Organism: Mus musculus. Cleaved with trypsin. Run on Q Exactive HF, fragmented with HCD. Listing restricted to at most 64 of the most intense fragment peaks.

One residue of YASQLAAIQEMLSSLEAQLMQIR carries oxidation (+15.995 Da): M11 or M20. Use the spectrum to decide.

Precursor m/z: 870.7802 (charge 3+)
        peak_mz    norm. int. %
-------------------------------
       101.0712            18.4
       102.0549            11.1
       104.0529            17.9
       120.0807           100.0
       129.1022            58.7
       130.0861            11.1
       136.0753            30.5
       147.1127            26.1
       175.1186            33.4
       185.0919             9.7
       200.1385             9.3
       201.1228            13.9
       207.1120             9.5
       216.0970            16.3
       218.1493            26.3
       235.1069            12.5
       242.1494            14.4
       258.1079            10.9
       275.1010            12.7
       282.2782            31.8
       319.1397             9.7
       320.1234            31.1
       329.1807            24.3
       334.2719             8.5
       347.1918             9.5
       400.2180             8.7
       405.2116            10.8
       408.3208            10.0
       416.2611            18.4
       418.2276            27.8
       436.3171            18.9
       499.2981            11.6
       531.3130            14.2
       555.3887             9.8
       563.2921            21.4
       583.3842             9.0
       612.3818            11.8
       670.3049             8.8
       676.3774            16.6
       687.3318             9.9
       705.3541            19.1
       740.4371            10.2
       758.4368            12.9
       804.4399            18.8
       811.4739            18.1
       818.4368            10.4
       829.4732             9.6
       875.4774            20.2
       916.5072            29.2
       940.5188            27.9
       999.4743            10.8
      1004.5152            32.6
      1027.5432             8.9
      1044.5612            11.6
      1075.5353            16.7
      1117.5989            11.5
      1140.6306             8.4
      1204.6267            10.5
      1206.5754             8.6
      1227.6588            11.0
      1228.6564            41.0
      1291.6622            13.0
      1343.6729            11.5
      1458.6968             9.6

The modification lies on M20, hence YASQLAAIQEMLSSLEAQLM[Oxidation]QIR. There is a fit between y6 at 804.4399, y7 at 875.4774 and y8 at 1004.5152 and M20, and none between y6 at 804.4399, y7 at 875.4774 and y8 at 1004.5152 and M11.

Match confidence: 0.99
Peak annotations: 101.0712 is Q immonium, 102.0549 is E immonium, 104.0529 is M immonium, 136.0753 is Y immonium, 175.1186 is y1, 207.1120 is a2, 235.1069 is b2, 329.1807 is internal-SQL, 400.2180 is internal-ASQL, 416.2611 is y3, 499.2981 is y4-CH4SO, 612.3818 is y5-CH4SO, 676.3774 is y5, 705.3541 is b7, 740.4371 is y6-CH4SO, 804.4399 is y6, 811.4739 is y7-CH4SO, 818.4368 is b8, 875.4774 is y7, 940.5188 is y8-CH4SO, 1004.5152 is y8, 1075.5353 is b10, 1117.5989 is y9, 1140.6306 is y10-CH4SO, 1204.6267 is y10, 1206.5754 is b11, 1227.6588 is y11-CH4SO, 1291.6622 is y11